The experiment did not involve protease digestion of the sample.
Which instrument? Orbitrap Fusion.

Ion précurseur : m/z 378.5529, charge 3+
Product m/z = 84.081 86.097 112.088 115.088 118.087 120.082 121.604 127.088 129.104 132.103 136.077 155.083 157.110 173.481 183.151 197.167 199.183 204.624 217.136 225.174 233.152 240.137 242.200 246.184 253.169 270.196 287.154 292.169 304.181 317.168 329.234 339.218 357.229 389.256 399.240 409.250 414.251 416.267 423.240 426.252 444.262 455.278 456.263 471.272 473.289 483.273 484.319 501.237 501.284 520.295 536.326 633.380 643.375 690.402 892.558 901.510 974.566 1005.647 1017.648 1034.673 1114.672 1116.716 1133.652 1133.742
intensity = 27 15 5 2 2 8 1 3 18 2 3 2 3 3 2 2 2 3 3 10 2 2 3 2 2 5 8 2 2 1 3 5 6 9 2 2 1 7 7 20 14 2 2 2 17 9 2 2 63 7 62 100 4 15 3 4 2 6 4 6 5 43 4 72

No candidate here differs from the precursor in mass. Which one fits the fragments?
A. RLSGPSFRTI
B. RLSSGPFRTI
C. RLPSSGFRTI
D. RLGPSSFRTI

Option: B; peptide: RLSSGPFRTI.

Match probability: 99%
Marked peaks: 86.097 immonium L/I; 112.088 immonium R-NH3; 120.082 immonium F; 127.088 b_2-NH3(2+); 132.103 y_1; 155.083 int. GP; 233.152 y_2; 242.200 a_2; 253.169 b_2-NH3; 270.196 b_2; 304.181 int. FR; 329.234 a_3; 339.218 b_3-H2O; 357.229 b_3; 389.256 y_3; 416.267 a_4; 426.252 b_4-H2O; 444.262 b_4; 473.289 a_5; 483.273 b_5-H2O; 501.284 b_5; 536.326 y_4; 633.380 y_5; 690.402 y_6; 901.510 b_8; 1133.652 p
Likely co-fragmented peptide: KLLEKLYKV [z=3] - 118.087 y_1; 246.184 y_2; 409.250 y_3; 484.319 b_4; 892.558 y_7; 1005.647 y_8